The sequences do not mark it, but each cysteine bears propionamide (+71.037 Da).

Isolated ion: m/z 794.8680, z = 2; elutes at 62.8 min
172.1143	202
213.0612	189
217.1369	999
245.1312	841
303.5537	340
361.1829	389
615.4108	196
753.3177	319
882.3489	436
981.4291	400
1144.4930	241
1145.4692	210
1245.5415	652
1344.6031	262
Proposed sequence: MLVTYVENYDGER (high)
Chemical formula: C69H105N17O24S | Monoisotopic mass: 1587.7239 Da | Matched intensity: 72% | Bond coverage: 6 of 12 | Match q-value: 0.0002 | Neutral mass: 1587.721 Da | Termini: one end was not made by the enzyme | Order not shown by the fragments: M1-L2, V6-E7, N8-D10, G11-R13
Peak identities: a2 217.1369, b2 245.1312, y3 361.1829, y6 753.3177, y8 981.4291, y9 1144.4930, y10 1245.5415, y11 1344.6031

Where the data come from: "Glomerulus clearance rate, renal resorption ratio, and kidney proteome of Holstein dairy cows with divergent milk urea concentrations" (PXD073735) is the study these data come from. The sample was prepared from Bos taurus. Conditions of this sample: strain: German Holstein; material: kidney cortex and medulla; medium: total mixed ration, 15% crude protein. Enzymatic digestion was performed using trypsin. Run on Q Exactive HF.